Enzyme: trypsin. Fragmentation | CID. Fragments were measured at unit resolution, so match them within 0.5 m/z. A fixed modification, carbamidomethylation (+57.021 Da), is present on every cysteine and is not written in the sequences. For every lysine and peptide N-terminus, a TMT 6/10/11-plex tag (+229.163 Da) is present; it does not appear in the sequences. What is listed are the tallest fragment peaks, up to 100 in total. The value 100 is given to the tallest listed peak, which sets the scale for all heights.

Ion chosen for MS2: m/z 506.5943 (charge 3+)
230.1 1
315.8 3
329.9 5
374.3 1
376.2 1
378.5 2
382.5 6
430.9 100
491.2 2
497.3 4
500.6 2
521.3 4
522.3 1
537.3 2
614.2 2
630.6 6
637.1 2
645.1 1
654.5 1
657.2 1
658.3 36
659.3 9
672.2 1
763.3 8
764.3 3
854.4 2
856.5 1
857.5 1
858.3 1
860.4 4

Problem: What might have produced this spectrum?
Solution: YQHPPEYGAAR (99%)

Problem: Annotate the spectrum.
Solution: 329.9 b3++; 378.5 b4++; 382.5 y7++; 430.9 y8++; 500.6 p-H2O+++; 521.3 b2; 522.3 b2 13C; 537.3 y5; 658.3 b3; 659.3 b3 13C; 763.3 y7; 764.3 y7 13C; 860.4 y8